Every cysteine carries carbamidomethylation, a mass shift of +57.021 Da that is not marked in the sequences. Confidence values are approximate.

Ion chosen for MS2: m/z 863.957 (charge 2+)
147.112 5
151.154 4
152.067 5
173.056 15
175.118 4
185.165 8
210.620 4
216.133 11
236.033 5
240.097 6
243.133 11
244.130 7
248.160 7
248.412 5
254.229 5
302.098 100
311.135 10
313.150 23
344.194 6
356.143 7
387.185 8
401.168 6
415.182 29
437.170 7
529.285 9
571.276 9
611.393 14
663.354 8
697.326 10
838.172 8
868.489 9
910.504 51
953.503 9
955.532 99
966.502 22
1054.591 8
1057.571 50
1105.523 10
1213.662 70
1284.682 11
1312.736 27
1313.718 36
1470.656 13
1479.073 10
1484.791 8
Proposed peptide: GDEIVGVFPSDHLITK, probability 99%
Theoretical neutral mass: 1725.8938 Da | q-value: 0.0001 | Protein: mannose-1-phosphate guanylyltransferase (B9G79_04565, A0A1Z3N5X9) | Protein's organism: Bdellovibrio bacteriovorus | Order taken from the database: G1-D2, P9-D11, H12-I14
Assigned peaks:
147.112 → y1
173.056 → b2
243.133 → internal EI
248.160 → y2
302.098 → b3
387.185 → a4
415.182 → b4
529.285 → y9++
571.276 → b6
611.393 → y5
910.504 → y8
1057.571 → y9
1213.662 → y11
1312.736 → y12

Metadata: The study tests whether the histone-fold protein Bd0055 is an abundant chromatin component in the predatory bacterium Bdellovibrio bacteriovorus. Label-free proteomics was done on whole cell extracts of attack-phase cells and on sucrose-gradient fractions (soluble top fraction versus nucleoid fraction) to measure protein abundance and nucleoid enrichment. This deposit holds whole cell extract runs and top-fraction runs, each in duplicate. Sample conditions: organism: Bdellovibrio bacteriovorus; material: cells; extract: whole cell extract; method: Q Exactive, HCD, 120 min gradient. Protein digestion was performed with trypsin. Fragmentation mode: HCD.